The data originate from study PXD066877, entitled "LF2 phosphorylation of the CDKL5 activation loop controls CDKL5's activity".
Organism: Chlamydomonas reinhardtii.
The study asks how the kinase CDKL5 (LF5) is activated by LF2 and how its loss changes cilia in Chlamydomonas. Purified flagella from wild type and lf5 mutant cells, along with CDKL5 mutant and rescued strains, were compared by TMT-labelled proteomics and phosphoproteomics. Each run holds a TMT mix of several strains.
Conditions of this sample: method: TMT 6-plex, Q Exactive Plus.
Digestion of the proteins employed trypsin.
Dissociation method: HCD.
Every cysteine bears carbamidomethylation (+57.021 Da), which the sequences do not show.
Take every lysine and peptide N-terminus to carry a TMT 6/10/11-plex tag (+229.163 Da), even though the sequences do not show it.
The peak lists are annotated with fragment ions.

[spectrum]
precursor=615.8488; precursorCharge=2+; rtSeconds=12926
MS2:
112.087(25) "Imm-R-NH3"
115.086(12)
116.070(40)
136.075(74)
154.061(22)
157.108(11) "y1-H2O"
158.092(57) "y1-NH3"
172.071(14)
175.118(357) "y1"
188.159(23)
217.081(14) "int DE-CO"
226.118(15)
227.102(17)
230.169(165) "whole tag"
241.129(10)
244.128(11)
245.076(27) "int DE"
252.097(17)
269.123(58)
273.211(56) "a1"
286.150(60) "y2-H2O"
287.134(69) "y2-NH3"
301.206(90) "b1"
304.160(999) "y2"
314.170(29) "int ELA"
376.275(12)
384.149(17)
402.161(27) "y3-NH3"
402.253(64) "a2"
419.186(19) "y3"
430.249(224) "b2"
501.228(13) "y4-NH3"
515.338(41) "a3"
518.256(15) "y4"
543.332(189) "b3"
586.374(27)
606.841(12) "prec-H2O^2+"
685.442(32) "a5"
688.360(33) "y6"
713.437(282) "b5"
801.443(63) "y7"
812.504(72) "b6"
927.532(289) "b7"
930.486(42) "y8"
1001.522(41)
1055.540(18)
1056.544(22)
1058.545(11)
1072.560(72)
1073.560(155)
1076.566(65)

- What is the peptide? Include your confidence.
  AELAVVDER (high, 99%)